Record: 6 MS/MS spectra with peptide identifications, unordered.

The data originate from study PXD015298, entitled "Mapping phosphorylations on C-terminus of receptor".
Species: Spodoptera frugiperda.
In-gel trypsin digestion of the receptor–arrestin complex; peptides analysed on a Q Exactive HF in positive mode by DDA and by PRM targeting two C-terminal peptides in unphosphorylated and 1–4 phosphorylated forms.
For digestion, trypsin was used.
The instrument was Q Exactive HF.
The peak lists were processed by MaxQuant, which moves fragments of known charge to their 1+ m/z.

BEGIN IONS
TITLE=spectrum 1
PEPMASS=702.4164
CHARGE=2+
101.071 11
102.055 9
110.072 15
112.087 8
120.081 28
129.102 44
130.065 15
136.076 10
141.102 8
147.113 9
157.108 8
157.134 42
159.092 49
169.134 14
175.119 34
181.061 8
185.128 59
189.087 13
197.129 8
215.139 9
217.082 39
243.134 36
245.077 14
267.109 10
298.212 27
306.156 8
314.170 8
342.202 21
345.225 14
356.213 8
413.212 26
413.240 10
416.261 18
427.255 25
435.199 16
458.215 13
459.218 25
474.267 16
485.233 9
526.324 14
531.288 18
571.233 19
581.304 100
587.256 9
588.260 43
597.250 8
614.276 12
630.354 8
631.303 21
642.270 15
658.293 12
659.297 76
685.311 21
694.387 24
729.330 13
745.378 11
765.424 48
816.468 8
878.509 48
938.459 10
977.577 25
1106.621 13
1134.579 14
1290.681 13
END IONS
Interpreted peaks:
147.113  y1 +K
413.212  y3 +HE
581.304  y5 +PA
694.387  y6 +L
765.424  y7 +A
878.509  y8 +I
977.577  y9 +V
1106.621  y10 +E
185.128  b2 +AI
298.212  b3 +L
427.255  b4 +E
526.324  b5 +V
129.102  y1-H2O
157.134  a2
306.156  PAH internal
342.202  LEV internal
413.240  EVIA internal
435.199  PAHE internal
102.055  immonium E
110.072  immonium H
Ranked matches:
* AILEVIALPAHEK (confident, 99%)
Modified residues: none
Share of listed intensity explained: 43%
Cleavages seen: 9 of 12
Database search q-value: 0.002

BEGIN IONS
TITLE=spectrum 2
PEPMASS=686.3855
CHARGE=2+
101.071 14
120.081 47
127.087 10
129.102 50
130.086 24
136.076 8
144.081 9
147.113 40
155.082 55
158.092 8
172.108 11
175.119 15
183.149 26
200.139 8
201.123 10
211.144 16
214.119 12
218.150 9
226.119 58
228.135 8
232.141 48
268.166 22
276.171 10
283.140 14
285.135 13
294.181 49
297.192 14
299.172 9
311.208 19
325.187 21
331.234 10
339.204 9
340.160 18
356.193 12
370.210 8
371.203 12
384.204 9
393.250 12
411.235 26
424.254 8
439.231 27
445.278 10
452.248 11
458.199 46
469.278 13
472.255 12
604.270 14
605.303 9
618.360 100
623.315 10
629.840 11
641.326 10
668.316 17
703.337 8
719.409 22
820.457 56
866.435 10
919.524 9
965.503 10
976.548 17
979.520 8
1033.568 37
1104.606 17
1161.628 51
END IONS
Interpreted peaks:
147.113  y1 +K
294.181  y2 +F
393.250  y3 +V
618.360  y6 +PGA
719.409  y7 +T
820.457  y8 +T
919.524  y9 +V
976.548  y10 +G
1033.568  y11 +G
1104.606  y12 +A
1161.628  y13 +G
629.840  y14++ +P
211.144  b2 +LP
268.166  b3 +G
339.204  b4 +A
979.520  b12
129.102  y1-H2O
130.086  y1-NH3
276.171  y2-H2O
183.149  a2
311.208  a4
127.087  PG-CO internal
155.082  PG internal
201.123  VT internal
214.119  GGV internal
226.119  PGA internal
228.135  GAV internal
283.140  PGAG internal
325.187  PGAV internal
340.160  PGAGG internal
439.231  PGAGGV internal
472.255  PGAVF internal
120.081  immonium F
Ranked matches:
* LPGAGGVTTPGAVFK (confident, 99%)
Modified residues: none
Share of listed intensity explained: 68%
Cleavages seen: 12 of 14
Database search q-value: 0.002

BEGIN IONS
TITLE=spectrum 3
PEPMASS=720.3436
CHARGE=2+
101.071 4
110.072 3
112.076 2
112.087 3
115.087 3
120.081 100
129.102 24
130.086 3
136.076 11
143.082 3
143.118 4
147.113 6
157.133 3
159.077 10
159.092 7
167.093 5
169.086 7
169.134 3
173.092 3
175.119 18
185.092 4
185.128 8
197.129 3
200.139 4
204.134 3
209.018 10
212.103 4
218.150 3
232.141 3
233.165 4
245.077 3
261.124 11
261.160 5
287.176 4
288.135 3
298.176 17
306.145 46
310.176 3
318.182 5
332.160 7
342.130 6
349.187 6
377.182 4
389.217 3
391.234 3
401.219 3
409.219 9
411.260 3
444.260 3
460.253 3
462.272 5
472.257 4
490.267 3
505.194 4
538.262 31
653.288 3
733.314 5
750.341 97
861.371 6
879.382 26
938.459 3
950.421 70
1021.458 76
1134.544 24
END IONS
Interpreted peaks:
175.119  y1 +R
409.219  y3 +YA
538.262  y4 +E
653.288  y5 +D
750.341  y6 +P
879.382  y7 +E
950.421  y8 +A
1021.458  y9 +A
1134.544  y10 +L
159.077  b2 +TG
306.145  b3 +F
490.267  b5 +LA
733.314  y6-NH3
861.371  y7-H2O
288.135  b3-H2O
401.219  b4-H2O
472.257  b5-H2O
462.272  a5
115.087  AA-CO internal
143.082  AA internal
157.133  LA-CO internal
185.128  LA internal
233.165  FL-CO internal
245.077  DE internal
261.160  FL internal
318.182  GFL internal
342.130  EPD internal
389.217  GFLA internal
505.194  PDEY internal
112.087  immonium R-NH3
120.081  immonium F
136.076  immonium Y
Ranked matches:
* TGFLAAEPDEYAR (confident, 99%)
Modified residues: none
Share of listed intensity explained: 77%
Cleavages seen: 10 of 12
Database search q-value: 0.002

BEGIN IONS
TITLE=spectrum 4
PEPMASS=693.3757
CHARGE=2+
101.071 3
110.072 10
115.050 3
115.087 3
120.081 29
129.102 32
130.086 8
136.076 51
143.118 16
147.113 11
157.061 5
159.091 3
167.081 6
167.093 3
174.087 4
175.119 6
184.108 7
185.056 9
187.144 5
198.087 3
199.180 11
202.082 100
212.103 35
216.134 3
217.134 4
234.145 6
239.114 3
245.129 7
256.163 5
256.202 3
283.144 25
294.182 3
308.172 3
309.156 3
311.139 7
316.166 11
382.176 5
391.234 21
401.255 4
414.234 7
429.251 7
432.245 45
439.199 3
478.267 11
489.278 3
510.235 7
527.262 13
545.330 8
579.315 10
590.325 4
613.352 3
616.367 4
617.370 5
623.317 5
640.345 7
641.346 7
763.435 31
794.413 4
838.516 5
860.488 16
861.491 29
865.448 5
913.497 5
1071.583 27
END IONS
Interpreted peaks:
147.113  y1 +K
234.145  y2 +S
432.245  y4 +PT
545.330  y5 +L
616.367  y6 +A
763.435  y7 +F
860.488  y8 +P
1071.583  y10 +PN
202.082  b2 +SN
623.317  b6
129.102  y1-H2O
130.086  y1-NH3
216.134  y2-H2O
414.234  y4-H2O
641.346  y12-NH3++
185.056  b2-NH3
174.087  a2
184.108  PN-CO internal
212.103  PN internal
217.134  PF-CO internal
245.129  PF internal
309.156  PNP internal
316.166  PFA internal
429.251  PFAL internal
527.262  PNPFA internal
640.345  PNPFAL internal
120.081  immonium F
Ranked matches:
* SNIPNPFALPTSK (confident, 99%)
Modified residues: none
Share of listed intensity explained: 60%
Cleavages seen: 9 of 12
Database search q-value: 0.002

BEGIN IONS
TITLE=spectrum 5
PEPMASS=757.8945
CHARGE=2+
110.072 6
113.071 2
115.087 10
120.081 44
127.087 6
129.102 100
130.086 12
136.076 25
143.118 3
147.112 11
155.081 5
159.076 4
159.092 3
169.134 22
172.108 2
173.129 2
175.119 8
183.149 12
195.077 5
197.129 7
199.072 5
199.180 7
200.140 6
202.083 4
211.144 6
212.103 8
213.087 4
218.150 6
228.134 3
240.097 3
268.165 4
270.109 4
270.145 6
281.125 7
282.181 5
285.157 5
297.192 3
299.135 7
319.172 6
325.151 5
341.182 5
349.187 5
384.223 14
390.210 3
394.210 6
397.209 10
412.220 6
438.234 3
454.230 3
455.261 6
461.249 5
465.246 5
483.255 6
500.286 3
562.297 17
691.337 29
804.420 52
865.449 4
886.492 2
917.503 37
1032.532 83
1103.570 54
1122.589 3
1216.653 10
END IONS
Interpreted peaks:
175.119  y1 +R
319.172  y3 +GS
390.210  y4 +A
461.249  y5 +A
562.297  y6 +T
691.337  y7 +E
804.420  y8 +I
917.503  y9 +I
1032.532  y10 +D
1103.570  y11 +A
1216.653  y12 +L
202.083  b3 +SGG
299.135  b4 +P
412.220  b5 +L
483.255  b6 +A
281.125  b4-H2O
394.210  b5-H2O
465.246  b6-H2O
384.223  a5
455.261  a6
127.087  GP-CO internal
155.081  GP internal
183.149  PL-CO internal
211.144  PL internal
212.103  GGP internal
268.165  GPL internal
282.181  PLA internal
397.209  PLAD internal
Ranked matches:
* SGGPLADIIETAAGSR (confident, 99%)
Modified residues: none
Share of listed intensity explained: 55%
Cleavages seen: 12 of 15
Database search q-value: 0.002

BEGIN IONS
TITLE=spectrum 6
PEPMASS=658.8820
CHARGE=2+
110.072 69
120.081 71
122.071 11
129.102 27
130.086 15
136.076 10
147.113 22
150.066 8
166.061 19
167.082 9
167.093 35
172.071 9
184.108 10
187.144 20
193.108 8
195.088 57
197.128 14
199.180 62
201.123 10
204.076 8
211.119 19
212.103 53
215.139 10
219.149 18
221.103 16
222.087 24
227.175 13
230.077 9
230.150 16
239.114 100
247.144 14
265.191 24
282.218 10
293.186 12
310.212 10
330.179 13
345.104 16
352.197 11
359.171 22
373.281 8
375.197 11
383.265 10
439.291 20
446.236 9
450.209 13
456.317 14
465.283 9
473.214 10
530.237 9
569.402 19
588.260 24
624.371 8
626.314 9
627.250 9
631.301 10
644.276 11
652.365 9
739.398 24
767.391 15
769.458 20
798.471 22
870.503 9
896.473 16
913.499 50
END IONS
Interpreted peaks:
147.113  y1 +K
375.197  y3 +NN
446.236  y4 +A
769.458  y7 +PLL
870.503  y8 +T
247.144  b2 +VF
129.102  y1-H2O
130.086  y1-NH3
330.179  b3-H2O
219.149  a2
120.081  immonium F
Ranked matches:
* VFTVTPLLANNK (confident, 99%)
Modified residues: none
Share of listed intensity explained: 18%
Cleavages seen: 6 of 11
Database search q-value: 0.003